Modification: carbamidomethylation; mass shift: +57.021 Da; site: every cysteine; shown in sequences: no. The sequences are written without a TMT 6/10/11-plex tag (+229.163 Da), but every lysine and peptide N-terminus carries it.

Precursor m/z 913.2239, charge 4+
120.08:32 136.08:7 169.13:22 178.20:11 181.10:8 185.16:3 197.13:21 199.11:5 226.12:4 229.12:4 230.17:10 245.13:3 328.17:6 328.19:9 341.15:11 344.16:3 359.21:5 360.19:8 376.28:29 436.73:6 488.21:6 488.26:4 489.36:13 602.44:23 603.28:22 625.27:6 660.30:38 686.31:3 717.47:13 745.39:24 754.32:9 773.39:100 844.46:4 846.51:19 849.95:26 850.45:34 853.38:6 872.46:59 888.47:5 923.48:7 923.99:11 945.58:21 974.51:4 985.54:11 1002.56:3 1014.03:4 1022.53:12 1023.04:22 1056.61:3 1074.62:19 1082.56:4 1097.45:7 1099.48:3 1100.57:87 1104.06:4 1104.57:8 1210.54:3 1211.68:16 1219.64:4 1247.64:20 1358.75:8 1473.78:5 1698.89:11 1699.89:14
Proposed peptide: EEDGIVLDFPVYPTFPQDFHEVEDLIK - secure, 99%
Theoretical neutral mass: 3648.8645 Da | Precursor mass error: +0.5 ppm | Matched intensity: 93% | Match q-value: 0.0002 | Residues the ladder does not order: P10-V11, P13-T14, P16-Q17
Peaks accounted for:
120.08 32 immonium F
136.08 7 immonium Y
169.13 22 int(PV-CO)
178.20 11 unassigned
181.10 8 int(PT-H2O)
185.16 3 unassigned
197.13 21 int(PV)
199.11 5 int(PT)
226.12 4 int(PQ)
229.12 4 int(LD)
230.17 10 whole tag
245.13 3 int(FP)
328.17 6 unassigned
328.19 9 int(VLD)
341.15 11 int(PQD)
344.16 3 unassigned
359.21 5 b1
360.19 8 int(PVY)
376.28 29 y1
436.73 6 unassigned
488.21 6 int(FPQD)
488.26 4 b2
489.36 13 y2
602.44 23 y3
603.28 22 b3
625.27 6 int(PQDFH)
660.30 38 b4
686.31 3 int(PTFPQD)
717.47 13 y4
745.39 24 a5
754.32 9 int(PQDFHE)
773.39 100 b5
844.46 4 a6
846.51 19 y5
849.95 26 y12++
850.45 34 y12++ isotope
853.38 6 unassigned
872.46 59 b6
888.47 5 unassigned
923.48 7 y13++
923.99 11 y13++ isotope
945.58 21 y6
974.51 4 unassigned
985.54 11 b7
1002.56 3 unassigned
1014.03 4 unassigned
1022.53 12 y15++
1023.04 22 y15++ isotope
1056.61 3 y7-H2O
1074.62 19 y7
1082.56 4 b8-H2O
1097.45 7 unassigned
1099.48 3 unassigned
1100.57 87 b8
1104.06 4 y16++
1104.57 8 y16++ isotope
1210.54 3 unassigned
1211.68 16 y8
1219.64 4 a9
1247.64 20 b9
1358.75 8 y9
1473.78 5 y10
1698.89 11 y12
1699.89 14 y12 isotope

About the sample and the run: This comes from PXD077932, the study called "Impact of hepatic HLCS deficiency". Species sampled: Mus musculus. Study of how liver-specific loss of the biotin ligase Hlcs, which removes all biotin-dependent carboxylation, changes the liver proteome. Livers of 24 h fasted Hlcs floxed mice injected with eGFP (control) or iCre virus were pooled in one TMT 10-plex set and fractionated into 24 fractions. Conditions of this sample: run type: fraction series; material: liver; genotype: Hlcs floxed; time: 24 h fasted; tmt mix: eGFP-injected control and iCre-injected Hlcs liver knockout; fraction: 13. Peptides were produced with trypsin as the protease. Instrument: Orbitrap Fusion Lumos, HCD.